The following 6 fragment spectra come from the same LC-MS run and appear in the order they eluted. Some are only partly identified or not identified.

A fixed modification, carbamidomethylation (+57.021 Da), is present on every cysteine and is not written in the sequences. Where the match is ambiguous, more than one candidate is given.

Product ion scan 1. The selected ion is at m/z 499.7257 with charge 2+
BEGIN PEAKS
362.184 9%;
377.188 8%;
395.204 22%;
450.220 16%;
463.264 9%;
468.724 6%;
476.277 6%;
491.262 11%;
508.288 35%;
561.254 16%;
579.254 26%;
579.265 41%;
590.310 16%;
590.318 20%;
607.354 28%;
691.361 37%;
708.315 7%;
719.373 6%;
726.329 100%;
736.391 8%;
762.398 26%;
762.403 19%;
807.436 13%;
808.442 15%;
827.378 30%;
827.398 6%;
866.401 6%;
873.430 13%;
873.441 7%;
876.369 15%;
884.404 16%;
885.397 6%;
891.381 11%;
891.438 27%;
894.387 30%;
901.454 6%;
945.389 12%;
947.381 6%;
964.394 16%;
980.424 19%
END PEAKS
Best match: NGTFESSEK
Chance of being right: 99%
Runners-up: n/a
Formula: C41H63N11O18; Share of listed intensity explained: 32%
Matched peaks:
BEGIN PEAKS
362.184 9% n/a;
377.188 8% n/a;
395.204 22% n/a;
450.220 16% y4;
463.264 9% n/a;
468.724 6% n/a;
476.277 6% n/a;
491.262 11% n/a;
508.288 35% n/a;
561.254 16% y5-H2O;
579.254 26% n/a;
579.265 41% y5;
590.310 16% n/a;
590.318 20% n/a;
607.354 28% n/a;
691.361 37% n/a;
708.315 7% y6-H2O;
719.373 6% n/a;
726.329 100% y6;
736.391 8% n/a;
762.398 26% n/a;
762.403 19% n/a;
807.436 13% n/a;
808.442 15% n/a;
827.378 30% y7;
827.398 6% n/a;
866.401 6% y8-H2O;
873.430 13% n/a;
873.441 7% n/a;
876.369 15% n/a;
884.404 16% y8;
885.397 6% n/a;
891.381 11% n/a;
891.438 27% n/a;
894.387 30% n/a;
901.454 6% n/a;
945.389 12% n/a;
947.381 6% n/a;
964.394 16% n/a;
980.424 19% n/a
END PEAKS
Probable second peptide in the scan: KEHLVEATNTEVK (3+, m/z 499.94): 395.204: b3, 508.288: b4, 590.318: y5, 607.354: b5, 691.361: y6, 762.398: y7, 807.436: b7, 891.438: y8

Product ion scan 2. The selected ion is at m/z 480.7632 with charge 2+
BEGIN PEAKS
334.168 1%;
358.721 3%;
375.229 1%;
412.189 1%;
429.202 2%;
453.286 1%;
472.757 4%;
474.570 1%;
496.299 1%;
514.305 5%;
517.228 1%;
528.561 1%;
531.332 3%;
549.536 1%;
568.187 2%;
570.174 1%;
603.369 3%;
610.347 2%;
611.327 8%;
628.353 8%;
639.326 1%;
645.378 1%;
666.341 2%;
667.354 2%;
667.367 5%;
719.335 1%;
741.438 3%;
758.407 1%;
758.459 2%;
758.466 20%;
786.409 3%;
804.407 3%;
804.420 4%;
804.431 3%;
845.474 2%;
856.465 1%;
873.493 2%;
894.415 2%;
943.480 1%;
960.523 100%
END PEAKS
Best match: DSINRVEK
Chance of being right: 90%
Runners-up: n/a
Formula: C39H69N13O15; Share of listed intensity explained: 60%
Matched peaks:
BEGIN PEAKS
334.168 1% n/a;
358.721 3% n/a;
375.229 1% y3;
412.189 1% b4-H2O;
429.202 2% n/a;
453.286 1% n/a;
472.757 4% n/a;
474.570 1% n/a;
496.299 1% n/a;
514.305 5% y4-NH3;
517.228 1% n/a;
528.561 1% n/a;
531.332 3% y4;
549.536 1% n/a;
568.187 2% n/a;
570.174 1% n/a;
603.369 3% n/a;
610.347 2% n/a;
611.327 8% n/a;
628.353 8% y5-NH3;
639.326 1% n/a;
645.378 1% y5;
666.341 2% n/a;
667.354 2% b6-H2O;
667.367 5% n/a;
719.335 1% n/a;
741.438 3% y6-NH3;
758.407 1% n/a;
758.459 2% y6;
758.466 20% n/a;
786.409 3% n/a;
804.407 3% n/a;
804.420 4% n/a;
804.431 3% n/a;
845.474 2% n/a;
856.465 1% n/a;
873.493 2% n/a;
894.415 2% n/a;
943.480 1% n/a;
960.523 100% parent
END PEAKS

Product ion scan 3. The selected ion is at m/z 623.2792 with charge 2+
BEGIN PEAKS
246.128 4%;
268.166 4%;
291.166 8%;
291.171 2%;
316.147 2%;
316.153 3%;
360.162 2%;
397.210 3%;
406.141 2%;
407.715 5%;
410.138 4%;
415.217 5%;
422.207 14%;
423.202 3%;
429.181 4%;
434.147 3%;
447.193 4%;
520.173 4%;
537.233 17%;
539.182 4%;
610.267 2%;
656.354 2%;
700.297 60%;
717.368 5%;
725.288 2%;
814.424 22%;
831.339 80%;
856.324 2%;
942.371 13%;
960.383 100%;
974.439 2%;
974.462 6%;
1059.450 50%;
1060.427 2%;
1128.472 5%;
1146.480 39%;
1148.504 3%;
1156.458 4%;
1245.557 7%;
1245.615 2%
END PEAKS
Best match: VSVEMYDMSGK
Chance of being right: 99%
Runners-up: n/a
Formula: C52H84N12O19S2; Share of listed intensity explained: 83%
Matched peaks:
BEGIN PEAKS
246.128 4% n/a;
268.166 4% b3-H2O;
291.166 8% y3;
291.171 2% n/a;
316.147 2% n/a;
316.153 3% internal SVE;
360.162 2% internal VEM;
397.210 3% b4-H2O;
406.141 2% n/a;
407.715 5% n/a;
410.138 4% internal MYD;
415.217 5% b4;
422.207 14% y4;
423.202 3% n/a;
429.181 4% n/a;
434.147 3% n/a;
447.193 4% internal SVEM;
520.173 4% n/a;
537.233 17% y5;
539.182 4% internal EMYD;
610.267 2% n/a;
656.354 2% n/a;
700.297 60% y6;
717.368 5% n/a;
725.288 2% n/a;
814.424 22% n/a;
831.339 80% y7;
856.324 2% n/a;
942.371 13% y8-H2O;
960.383 100% y8;
974.439 2% n/a;
974.462 6% n/a;
1059.450 50% y9;
1060.427 2% n/a;
1128.472 5% y10-H2O;
1146.480 39% y10;
1148.504 3% n/a;
1156.458 4% n/a;
1245.557 7% parent;
1245.615 2% n/a
END PEAKS

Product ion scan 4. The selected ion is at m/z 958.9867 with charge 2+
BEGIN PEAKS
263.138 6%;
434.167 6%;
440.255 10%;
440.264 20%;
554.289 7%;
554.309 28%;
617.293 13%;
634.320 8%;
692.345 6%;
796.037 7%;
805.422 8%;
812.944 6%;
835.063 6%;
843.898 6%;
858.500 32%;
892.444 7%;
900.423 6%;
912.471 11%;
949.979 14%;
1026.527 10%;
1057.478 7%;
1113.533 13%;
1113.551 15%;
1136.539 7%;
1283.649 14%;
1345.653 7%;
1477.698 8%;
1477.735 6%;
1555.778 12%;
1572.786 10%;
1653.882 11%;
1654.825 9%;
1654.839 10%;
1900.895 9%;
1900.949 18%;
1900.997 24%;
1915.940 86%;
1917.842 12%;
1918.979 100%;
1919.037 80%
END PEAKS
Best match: VYVSNAGLSNMNINPAPR
Chance of being right: 99%
Runners-up: n/a
Formula: C82H133N25O26S; Share of listed intensity explained: 27%
Matched peaks:
BEGIN PEAKS
263.138 6% b2;
434.167 6% n/a;
440.255 10% n/a;
440.264 20% y4;
554.289 7% n/a;
554.309 28% y5;
617.293 13% b6-NH3;
634.320 8% b6;
692.345 6% n/a;
796.037 7% n/a;
805.422 8% n/a;
812.944 6% n/a;
835.063 6% n/a;
843.898 6% n/a;
858.500 32% n/a;
892.444 7% n/a;
900.423 6% n/a;
912.471 11% y8;
949.979 14% parent-H2O++;
1026.527 10% y9;
1057.478 7% n/a;
1113.533 13% n/a;
1113.551 15% y10;
1136.539 7% b11;
1283.649 14% y12;
1345.653 7% b13-H2O;
1477.698 8% b14;
1477.735 6% n/a;
1555.778 12% y15;
1572.786 10% n/a;
1653.882 11% n/a;
1654.825 9% n/a;
1654.839 10% y16;
1900.895 9% n/a;
1900.949 18% n/a;
1900.997 24% n/a;
1915.940 86% n/a;
1917.842 12% n/a;
1918.979 100% n/a;
1919.037 80% n/a
END PEAKS

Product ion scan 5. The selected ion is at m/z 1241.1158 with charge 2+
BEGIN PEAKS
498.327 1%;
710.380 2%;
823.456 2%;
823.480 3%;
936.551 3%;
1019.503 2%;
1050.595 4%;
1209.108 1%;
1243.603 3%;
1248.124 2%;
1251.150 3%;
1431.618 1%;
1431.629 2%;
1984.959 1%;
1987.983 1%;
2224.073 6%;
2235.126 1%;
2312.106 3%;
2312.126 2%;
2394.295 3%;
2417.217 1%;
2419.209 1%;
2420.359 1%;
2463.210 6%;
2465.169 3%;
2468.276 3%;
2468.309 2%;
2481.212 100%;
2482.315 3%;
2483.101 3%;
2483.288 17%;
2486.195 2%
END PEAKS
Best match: VASPQLNIINPAAGM[Oxidation]M[Oxidation]VYDTTSR
Chance of being right: 60%
Runners-up: anything else (40%)
Matched peaks:
BEGIN PEAKS
498.327 1% n/a;
710.380 2% b7;
823.456 2% b8;
823.480 3% n/a;
936.551 3% b9;
1019.503 2% n/a;
1050.595 4% b10;
1209.108 1% parent-CH4SO++;
1243.603 3% n/a;
1248.124 2% n/a;
1251.150 3% n/a;
1431.618 1% n/a;
1431.629 2% y13;
1984.959 1% n/a;
1987.983 1% n/a;
2224.073 6% y20;
2235.126 1% n/a;
2312.106 3% n/a;
2312.126 2% n/a;
2394.295 3% n/a;
2417.217 1% n/a;
2419.209 1% n/a;
2420.359 1% n/a;
2463.210 6% n/a;
2465.169 3% n/a;
2468.276 3% n/a;
2468.309 2% n/a;
2481.212 100% parent;
2482.315 3% n/a;
2483.101 3% n/a;
2483.288 17% n/a;
2486.195 2% n/a
END PEAKS

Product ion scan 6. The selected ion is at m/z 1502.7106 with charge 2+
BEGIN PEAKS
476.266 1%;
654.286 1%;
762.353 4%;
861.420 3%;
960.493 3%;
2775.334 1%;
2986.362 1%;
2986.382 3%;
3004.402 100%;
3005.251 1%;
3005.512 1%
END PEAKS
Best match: DNNPNVAQQETQYAEQTIVVGNDGPFR
Chance of being right: 60%
Runners-up: anything else (40%)
Matched peaks:
BEGIN PEAKS
476.266 1% y4;
654.286 1% b6;
762.353 4% y7;
861.420 3% y8;
960.493 3% y9;
2775.334 1% y25;
2986.362 1% n/a;
2986.382 3% n/a;
3004.402 100% parent;
3005.251 1% n/a;
3005.512 1% n/a
END PEAKS

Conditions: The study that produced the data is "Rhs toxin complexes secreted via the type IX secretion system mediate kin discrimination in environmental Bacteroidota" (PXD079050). The sample was sourced from Chryseobacterium nematophagum. The sample: material: culture supernatant (secreted proteins); genotype: wild type; time: overnight culture; extract: TCA precipitation. Digested with trypsin. Spectrometer: timsTOF HT.